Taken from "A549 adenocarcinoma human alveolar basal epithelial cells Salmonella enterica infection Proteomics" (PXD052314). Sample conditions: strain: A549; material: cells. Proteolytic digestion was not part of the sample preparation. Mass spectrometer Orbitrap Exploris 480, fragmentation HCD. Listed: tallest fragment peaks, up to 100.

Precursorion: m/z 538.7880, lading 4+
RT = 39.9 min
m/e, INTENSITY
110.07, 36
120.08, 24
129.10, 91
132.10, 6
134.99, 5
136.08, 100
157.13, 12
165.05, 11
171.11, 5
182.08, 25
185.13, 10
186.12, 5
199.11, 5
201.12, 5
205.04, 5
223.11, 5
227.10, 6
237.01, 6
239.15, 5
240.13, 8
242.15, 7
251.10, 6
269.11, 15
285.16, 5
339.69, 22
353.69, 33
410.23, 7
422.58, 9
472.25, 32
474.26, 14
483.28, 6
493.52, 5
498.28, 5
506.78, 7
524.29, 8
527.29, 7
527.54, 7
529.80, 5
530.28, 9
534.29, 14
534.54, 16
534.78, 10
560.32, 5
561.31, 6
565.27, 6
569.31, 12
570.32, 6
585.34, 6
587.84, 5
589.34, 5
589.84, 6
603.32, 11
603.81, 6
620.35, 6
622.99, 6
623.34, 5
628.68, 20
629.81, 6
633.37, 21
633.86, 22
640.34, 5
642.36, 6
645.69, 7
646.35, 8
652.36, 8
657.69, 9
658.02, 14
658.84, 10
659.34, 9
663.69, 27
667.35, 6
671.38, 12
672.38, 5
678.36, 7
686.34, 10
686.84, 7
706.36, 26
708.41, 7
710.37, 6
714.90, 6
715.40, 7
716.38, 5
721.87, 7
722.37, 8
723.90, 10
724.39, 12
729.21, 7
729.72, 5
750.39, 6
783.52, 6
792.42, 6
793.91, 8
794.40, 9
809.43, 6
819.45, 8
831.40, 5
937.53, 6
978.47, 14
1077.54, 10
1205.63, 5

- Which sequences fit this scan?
  - ERSVPHLQKVFDRYKSY: 99%

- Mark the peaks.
  136.08 (immonium Y), 110.07 (immonium H), 353.69 (b6++), 472.25 (b4), 706.36 (b6), 182.08 (y1), 120.08 (immonium F), 628.68 (b15+++), 534.54 (p-NH3++++), 269.11 (y2), 534.29 (p-H2O++++), 978.47 (y7), 474.26 (b8++), 658.02 (b16+++ M+1), 724.39 (y11++ M+1), 569.31 (b5), 603.32 (y9++), 723.90 (y11++), 1077.54 (y8), 657.69 (b16+++), 819.45 (b7), 410.23 (b7++), 242.15 (internal LQ), 710.37 (b12-NH3++), 667.35 (y10++), 792.42 (y12++), 251.10 (y2-H2O), 587.84 (b10++), 831.40 (y6), 716.38 (y5), 285.16 (b5++), 1205.63 (y9), 199.11 (y3++)

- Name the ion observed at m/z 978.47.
  m/z 978.47 = y7; the last 7 residues (FDRYKSY), charge 1+.